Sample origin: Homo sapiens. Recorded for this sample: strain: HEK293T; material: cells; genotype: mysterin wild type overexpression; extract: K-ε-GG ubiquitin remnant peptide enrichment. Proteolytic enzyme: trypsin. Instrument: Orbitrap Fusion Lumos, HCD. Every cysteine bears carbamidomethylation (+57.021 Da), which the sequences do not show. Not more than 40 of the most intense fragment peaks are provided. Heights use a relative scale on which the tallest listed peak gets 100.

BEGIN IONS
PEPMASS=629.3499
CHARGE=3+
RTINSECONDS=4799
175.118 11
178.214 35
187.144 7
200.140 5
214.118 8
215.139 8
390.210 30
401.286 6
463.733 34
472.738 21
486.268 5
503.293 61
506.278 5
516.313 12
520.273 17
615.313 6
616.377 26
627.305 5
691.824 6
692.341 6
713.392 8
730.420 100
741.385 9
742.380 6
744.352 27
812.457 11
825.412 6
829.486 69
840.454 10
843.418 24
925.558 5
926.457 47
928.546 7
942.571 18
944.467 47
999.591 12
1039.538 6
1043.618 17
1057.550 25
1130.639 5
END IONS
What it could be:
* TK[GG]GVDEVTIVNILTNR (confidence 0.99)
Modifications: a diglycine remnant of ubiquitin on K2
Monoisotopic mass: 1885.0269 Da
Mass error: +0.5 ppm
Matched intensity: 83%
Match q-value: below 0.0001
Residues whose order the peaks leave open: T1-D5, T14-N15
Fragment annotation: {"y1": 175.118, "internal TI-CO": 187.144, "internal VN": 214.118, "internal TI": 215.139, "y3": 390.210, "b8-H2O^2": 463.733, "b8^2": 472.738, "y4-NH3": 486.268, "y4": 503.293, "b9-H2O^2": 520.273, "b5": 615.313, "y5": 616.377, "y6-NH3": 713.392, "y6": 730.420, "b6": 744.352, "y7-NH3": 812.457, "b7-H2O": 825.412, "y7": 829.486, "b7": 843.418, "b8-H2O": 926.457, "y8": 942.571, "b8": 944.467, "b9-H2O": 1039.538, "y9": 1043.618, "b9": 1057.550}